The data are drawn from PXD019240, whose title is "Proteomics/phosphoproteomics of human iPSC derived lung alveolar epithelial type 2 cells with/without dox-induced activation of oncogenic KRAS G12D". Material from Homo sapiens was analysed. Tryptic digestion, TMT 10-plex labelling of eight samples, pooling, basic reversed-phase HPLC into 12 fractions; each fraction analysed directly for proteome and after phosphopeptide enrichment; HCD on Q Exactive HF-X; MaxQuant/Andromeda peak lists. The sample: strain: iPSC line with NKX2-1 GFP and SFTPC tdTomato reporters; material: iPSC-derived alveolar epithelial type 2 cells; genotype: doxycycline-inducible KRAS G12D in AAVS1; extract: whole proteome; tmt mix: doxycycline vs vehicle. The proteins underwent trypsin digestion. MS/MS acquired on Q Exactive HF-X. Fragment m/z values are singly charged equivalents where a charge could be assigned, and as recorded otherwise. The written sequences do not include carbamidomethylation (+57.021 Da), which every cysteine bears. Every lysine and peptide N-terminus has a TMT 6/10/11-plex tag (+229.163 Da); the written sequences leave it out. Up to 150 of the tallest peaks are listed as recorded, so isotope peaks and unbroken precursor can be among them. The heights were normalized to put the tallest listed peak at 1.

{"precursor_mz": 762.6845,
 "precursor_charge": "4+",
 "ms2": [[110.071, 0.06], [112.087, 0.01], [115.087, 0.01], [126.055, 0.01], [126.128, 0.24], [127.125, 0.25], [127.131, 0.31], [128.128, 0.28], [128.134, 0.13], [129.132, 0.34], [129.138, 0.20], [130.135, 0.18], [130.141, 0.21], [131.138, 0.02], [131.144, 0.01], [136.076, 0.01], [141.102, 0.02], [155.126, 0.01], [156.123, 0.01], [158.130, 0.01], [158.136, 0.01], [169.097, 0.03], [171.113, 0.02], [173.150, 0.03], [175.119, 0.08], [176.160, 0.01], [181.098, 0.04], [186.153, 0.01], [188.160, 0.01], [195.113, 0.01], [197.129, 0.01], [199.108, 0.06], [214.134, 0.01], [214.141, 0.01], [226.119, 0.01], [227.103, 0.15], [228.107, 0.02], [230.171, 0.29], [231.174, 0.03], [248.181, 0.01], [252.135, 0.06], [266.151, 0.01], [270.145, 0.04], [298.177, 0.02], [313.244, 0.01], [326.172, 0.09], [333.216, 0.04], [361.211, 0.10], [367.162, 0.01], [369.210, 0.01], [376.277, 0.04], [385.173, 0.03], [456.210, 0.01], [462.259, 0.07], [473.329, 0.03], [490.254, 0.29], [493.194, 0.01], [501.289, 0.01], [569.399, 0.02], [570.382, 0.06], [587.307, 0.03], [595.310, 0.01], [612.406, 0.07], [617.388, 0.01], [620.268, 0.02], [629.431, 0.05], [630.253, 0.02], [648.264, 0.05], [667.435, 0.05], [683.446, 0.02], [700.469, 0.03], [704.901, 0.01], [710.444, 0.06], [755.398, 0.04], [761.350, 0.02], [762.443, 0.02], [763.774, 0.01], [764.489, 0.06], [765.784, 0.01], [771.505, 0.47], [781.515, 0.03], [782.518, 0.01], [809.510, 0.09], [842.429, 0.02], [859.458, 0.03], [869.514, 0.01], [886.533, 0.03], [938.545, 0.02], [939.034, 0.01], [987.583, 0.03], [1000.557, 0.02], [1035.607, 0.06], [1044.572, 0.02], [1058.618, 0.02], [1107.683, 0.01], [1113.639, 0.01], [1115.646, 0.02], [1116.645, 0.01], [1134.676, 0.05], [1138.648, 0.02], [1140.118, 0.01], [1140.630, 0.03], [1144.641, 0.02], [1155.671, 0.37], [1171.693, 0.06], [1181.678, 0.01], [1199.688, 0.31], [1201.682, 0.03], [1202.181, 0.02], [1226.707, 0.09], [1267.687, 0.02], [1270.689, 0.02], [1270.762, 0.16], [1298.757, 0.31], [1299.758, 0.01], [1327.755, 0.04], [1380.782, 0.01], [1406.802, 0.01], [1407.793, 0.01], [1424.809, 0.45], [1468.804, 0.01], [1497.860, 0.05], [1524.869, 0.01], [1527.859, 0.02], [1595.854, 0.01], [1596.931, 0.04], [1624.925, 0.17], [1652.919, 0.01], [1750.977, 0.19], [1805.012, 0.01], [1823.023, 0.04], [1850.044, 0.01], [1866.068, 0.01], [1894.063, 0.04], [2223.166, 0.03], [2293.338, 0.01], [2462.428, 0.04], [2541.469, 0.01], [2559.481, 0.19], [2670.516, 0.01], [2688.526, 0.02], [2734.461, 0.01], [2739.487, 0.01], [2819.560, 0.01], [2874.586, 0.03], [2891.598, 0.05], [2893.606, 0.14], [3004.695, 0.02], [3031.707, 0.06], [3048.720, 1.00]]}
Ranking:
* MEPPASKVPEVPTAPATDAAPKR	0.99
Explained intensity: 66%; Cleavages seen: 19 of 22; Protein: Septin-9 (SEPTIN9, Q9UHD8); Location: 165-187; Protein's organism: Homo sapiens
Assigned peaks: 175.119 y1, 629.431 y3, 700.469 y4, 771.505 y5, 886.533 y6, 987.583 y7, 1058.618 y8, 1155.671 y9, 1226.707 y10, 1327.755 y11, 1424.809 y12, 1652.919 y14, 2293.338 y18, 361.211 b1, 490.254 b2, 587.307 b3, 755.398 b5, 842.429 b6, 1199.688 b7, 1298.757 b8, 612.406 y3-17, 683.446 y4-17, 869.514 y6-17, 1138.648 y9-17, 1406.802 y12-18, 1407.793 y12-17, 2541.469 y21-17, 1181.678 b7-18, 333.216 a1, 462.259 a2, 1171.693 a7, 1270.762 a8, 141.102 internal-PA-28, 169.097 internal-PA, 171.113 internal-PT-28, 181.098 internal-PT-18, 195.113 internal-PP, 197.129 internal-VP, 199.108 internal-PT, 227.103 internal-EP, 252.135 internal-PTA-18, 266.151 internal-PPA, 270.145 internal-PTA, 298.177 internal-VPT, 326.172 internal-VPE, 385.173 internal-PATD, 456.210 internal-PATDA, 595.310 internal-PEVPTA, 710.444 internal-PPASK, 809.510 internal-PPASKV, 112.087 imm. R-17, 230.171 tag ion, 126.128 tag reporter, 127.125 tag reporter, 127.131 tag reporter, 128.128 tag reporter, 128.134 tag reporter, 129.132 tag reporter, 129.138 tag reporter, 130.135 tag reporter, 130.141 tag reporter, 131.138 tag reporter, 131.144 tag reporter, 228.107 internal-EP+i, 231.174 tag ion+i, 1299.758 b8+i